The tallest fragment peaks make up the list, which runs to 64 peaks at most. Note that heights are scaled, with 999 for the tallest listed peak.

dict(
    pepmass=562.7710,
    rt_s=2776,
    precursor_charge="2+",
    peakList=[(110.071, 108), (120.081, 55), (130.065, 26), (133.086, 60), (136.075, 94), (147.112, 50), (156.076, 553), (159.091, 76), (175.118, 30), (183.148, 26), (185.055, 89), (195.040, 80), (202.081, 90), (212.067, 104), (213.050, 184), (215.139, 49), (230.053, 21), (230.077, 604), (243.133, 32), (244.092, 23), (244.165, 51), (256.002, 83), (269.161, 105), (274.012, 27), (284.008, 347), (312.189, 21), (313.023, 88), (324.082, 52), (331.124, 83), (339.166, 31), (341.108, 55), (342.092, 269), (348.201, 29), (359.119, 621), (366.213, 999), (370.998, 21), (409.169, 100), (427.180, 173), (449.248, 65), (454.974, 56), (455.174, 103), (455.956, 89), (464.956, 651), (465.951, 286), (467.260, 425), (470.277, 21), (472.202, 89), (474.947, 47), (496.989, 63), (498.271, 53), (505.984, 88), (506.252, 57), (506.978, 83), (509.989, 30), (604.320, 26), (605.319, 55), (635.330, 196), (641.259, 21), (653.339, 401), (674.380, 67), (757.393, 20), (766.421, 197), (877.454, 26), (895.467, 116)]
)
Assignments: 156.076 -> y1+, 269.161 -> y2+, 366.213 -> y3+, 467.260 -> y4+, 653.339 -> y5+, 766.421 -> y6+, 895.467 -> y7+, 230.077 -> b2+, 359.119 -> b3+, 472.202 -> b4+, 348.201 -> y3-H2O+, 449.248 -> y4-H2O+, 635.330 -> y5-H2O+, 877.454 -> y7-H2O+, 212.067 -> b2-H2O+, 213.050 -> b2-NH3+, 341.108 -> b3-H2O+, 342.092 -> b3-NH3+, 455.174 -> b4-NH3+, 641.259 -> b5-NH3+, 202.081 -> a2+, 331.124 -> a3+, 215.139 -> internal-EL-CO, 243.133 -> internal-EL, 244.092 -> internal-NE, 312.189 -> internal-TPL, 498.271 -> internal-LWTP, 110.071 -> immonium H, 159.091 -> immonium W
Best candidate: DNELWTPLH - near certain, 99%
Molecular formula: C51H73N13O16
Monoisotopic mass: 1123.5298 Da
Error: -2.1 ppm
Explained intensity: 64%
From protein: Protein phosphatase 1 regulatory inhibitor subunit 16B (PPP1R16B, Q96T49)
Organism: Homo sapiens

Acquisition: Sample organism: Homo sapiens. The spectra were recorded with HCD fragmentation.